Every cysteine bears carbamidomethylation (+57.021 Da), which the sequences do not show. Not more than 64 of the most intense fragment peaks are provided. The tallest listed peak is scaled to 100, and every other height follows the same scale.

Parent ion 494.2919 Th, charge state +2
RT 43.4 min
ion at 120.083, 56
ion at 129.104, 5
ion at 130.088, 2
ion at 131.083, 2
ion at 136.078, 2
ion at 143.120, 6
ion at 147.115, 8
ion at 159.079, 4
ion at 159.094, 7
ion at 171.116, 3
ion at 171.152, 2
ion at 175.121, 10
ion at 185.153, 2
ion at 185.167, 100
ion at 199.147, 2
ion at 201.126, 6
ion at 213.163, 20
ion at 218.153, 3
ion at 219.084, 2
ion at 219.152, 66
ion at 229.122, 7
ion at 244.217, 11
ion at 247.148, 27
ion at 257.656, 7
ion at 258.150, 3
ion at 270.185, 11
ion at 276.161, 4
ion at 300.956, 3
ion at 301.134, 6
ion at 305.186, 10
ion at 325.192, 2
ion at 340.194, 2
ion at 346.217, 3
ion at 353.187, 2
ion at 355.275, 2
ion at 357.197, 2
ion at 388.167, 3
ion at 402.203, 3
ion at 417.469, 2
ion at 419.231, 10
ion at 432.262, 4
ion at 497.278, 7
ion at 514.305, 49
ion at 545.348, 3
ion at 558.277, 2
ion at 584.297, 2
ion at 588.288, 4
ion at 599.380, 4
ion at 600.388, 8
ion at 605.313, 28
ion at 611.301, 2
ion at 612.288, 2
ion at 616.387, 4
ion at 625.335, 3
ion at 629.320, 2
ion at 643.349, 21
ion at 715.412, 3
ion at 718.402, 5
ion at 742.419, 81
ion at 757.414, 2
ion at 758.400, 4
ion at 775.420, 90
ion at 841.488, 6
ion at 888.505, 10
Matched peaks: 147.115 is y1 +K, 218.153 is y2 +A, 305.186 is y3 +S, 419.231 is y4 +N, 605.313 is y5 +W, 718.402 is y6 +I, 775.420 is y7 +G, 888.505 is y8 +I, 213.163 is b2 +VI, 270.185 is b3 +G, 129.104 is y1-H2O, 130.088 is y1-NH3, 201.126 is y2-NH3, 402.203 is y4-NH3, 588.288 is y5-NH3, 757.414 is y7-H2O, 758.400 is y7-NH3, 185.167 is a2, 131.083 is SA-CO internal, 143.120 is IG-CO internal, 159.079 is SA internal, 171.116 is IG internal, 301.134 is WN internal, 357.197 is GIW internal, 388.167 is WNS internal, 159.094 is Imm-W
First choice: VIGIWNSAK
ID confidence: 99%
PTMs: none
Calculated mass: 986.5549 Da
Matched intensity: 46%
Bond coverage: 8 of 8
From protein: DNA-directed RNA polymerase subunit beta' (rpoC, A0A2R7ZTM7)
Position in protein: 701-709
Organism: Carnobacterium divergens
Stretches of unproven order: none
Likely co-fragmented peptide: FVVEPLER/2 at m/z 494.78, with 175.121 is y1, 247.148 is b2, 346.217 is b3, 514.305 is y4, 643.349 is y5, 742.419 is y6, 841.488 is y7

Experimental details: Sample details: material: bacterial cells; medium: meat simulation medium; time: exponential growth phase. The proteins underwent trypsin digestion. Spectra from Q Exactive HF-X, fragmentation method HCD.